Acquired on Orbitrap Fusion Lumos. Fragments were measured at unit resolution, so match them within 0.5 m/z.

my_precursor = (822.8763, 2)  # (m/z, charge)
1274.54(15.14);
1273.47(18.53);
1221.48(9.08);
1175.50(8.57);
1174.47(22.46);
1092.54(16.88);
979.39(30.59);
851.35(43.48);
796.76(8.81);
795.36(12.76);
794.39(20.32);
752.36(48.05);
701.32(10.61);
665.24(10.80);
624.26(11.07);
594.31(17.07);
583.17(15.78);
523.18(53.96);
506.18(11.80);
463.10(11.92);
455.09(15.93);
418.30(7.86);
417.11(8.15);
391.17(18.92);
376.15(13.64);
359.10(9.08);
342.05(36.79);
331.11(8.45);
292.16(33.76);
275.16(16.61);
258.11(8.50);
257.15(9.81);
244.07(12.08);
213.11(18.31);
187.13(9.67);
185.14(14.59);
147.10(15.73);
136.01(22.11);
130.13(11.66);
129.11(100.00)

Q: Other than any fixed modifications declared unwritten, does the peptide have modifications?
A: Yes, report phosphorylation on Y6.

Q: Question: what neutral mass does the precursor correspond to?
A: Multiplying (m/z − 1.00728) by 2 gives a neutral mass of 1643.738 Da.

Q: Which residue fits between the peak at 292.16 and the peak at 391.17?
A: Measured gap 99.01 versus residue mass 99.07: a match to valine (V).

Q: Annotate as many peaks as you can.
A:
ion	m/z
y1 +K	147.10
y3 +TQ	376.15
y4 +F	523.18
y5 +T	624.26
y7 +GL	794.39
b2 +YK	292.16
b3 +V	391.17
b6 +CNY(ph)	851.35
y1-H2O	129.11
y2-H2O	257.15
y3-NH3	359.10
y4-NH3	506.18
y2 or b2-NH3	275.16
y7 iso1	795.36

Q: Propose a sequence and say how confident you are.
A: YKVCNY(ph)GLTFTQK
Confidence: strong
Close rivals: Y(ph)KVCNYGLTFTQK (very weak)
The peaks do not settle the modification site.